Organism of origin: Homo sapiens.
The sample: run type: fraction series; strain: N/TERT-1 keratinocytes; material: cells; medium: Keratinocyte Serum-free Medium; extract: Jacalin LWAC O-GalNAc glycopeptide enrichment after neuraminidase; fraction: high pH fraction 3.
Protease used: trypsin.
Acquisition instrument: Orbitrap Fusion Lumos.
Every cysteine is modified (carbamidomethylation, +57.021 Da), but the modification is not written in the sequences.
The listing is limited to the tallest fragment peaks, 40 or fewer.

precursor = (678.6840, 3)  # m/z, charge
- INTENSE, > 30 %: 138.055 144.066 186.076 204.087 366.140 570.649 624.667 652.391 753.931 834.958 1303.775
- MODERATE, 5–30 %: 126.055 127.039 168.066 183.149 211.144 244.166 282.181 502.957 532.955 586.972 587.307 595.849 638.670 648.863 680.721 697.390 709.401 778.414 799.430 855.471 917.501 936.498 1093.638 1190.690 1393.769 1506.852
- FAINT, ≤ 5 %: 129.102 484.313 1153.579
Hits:
1. LPALTVHVTQPK + O-linked sugar of composition HexNAc2Hex2 (+730.264 Da) (site open) - 0.90
Measured neutral mass: 2033.030 Da
Fragment ions: y1-H2O (129.102) | ox HexNAc fragment (138.055) | ox HexNAc fragment (144.066) | ox HexNAc-2H2O (168.066) | a2 (183.149) | ox HexNAc-H2O (186.076) | ox HexNAc (204.087) | b2 (211.144) | y2 (244.166) | b3 (282.181) | ox HexHexNAc (366.140) | Y1^3 (502.957) | y11^2 (595.849) | Y0^2 (652.391) | y6 (709.401) | Y1^2 (753.931) | y10 (1093.638) | y11 (1190.690) | Y0 (1303.775) | Y1 (1506.852)